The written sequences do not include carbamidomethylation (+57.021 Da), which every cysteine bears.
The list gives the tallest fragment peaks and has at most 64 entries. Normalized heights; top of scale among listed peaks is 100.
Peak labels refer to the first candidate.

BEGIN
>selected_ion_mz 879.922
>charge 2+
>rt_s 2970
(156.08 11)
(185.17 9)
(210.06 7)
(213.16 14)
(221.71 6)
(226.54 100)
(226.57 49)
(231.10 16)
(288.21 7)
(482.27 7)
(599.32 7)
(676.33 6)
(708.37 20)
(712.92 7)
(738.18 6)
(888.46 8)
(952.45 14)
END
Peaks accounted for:
708.37: y7
213.16: b2
952.45: y9
156.08: y1
185.17: a2
888.46: y9-64
Best match: LVTEYNSPM[Oxidation]PAVDVAH
Reliability: 0.90
PTMs: oxidation on M9
Formula: C77H119N19O26S
Monoisotopic mass: 1757.8294 Da
Intensity explained: 26%
Cleavages seen: 4 of 15
Termini: one end was not made by the enzyme
Order taken from the database: L1-V2, T3-S7, P8-M9, P10-A15

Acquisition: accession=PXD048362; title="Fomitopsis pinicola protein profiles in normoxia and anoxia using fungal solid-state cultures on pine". The material is from Fomitopsis pinicola. Proteins were proteolysed with trypsin. Acquired on Orbitrap Exploris 480.